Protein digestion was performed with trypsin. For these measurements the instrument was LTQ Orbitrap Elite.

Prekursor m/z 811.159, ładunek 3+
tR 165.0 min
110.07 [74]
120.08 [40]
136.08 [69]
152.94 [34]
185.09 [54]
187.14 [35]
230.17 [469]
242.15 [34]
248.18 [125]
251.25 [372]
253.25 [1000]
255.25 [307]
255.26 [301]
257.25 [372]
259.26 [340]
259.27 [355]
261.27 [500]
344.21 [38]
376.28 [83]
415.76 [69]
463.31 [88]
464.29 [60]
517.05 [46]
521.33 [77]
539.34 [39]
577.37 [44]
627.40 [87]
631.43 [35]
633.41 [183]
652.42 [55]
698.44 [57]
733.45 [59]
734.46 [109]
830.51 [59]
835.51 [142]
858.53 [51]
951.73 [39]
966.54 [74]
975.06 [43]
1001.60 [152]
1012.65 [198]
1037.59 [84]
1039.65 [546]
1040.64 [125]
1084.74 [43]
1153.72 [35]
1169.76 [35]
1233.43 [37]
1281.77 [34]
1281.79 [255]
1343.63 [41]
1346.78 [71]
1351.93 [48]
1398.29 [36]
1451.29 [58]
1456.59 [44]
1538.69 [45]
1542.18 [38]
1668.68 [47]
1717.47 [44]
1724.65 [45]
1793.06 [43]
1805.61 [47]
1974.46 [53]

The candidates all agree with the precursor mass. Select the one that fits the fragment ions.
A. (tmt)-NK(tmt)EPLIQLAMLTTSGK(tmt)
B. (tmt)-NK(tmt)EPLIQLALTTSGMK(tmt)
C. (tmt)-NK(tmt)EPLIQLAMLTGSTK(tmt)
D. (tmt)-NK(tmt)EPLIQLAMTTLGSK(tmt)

Selected: D, (tmt)-NK(tmt)EPLIQLAMTTLGSK(tmt). Looking at matched b and y ions, we get 13 for A, 12 for B, 13 for C and 15 for D.

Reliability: confident
Marked peaks: 230.17 (whole tag); 344.21 (b1); 376.28 (y1); 415.76 (b3^2); 463.31 (y2); 464.29 (b4^2); 577.37 (b6^2); 633.41 (y4); 733.45 (b9^2); 734.46 (y5); 830.51 (b3); 835.51 (y6); 966.54 (y7); 1012.65 (a5); 1037.59 (y8); 1040.64 (b5); 1281.79 (b7)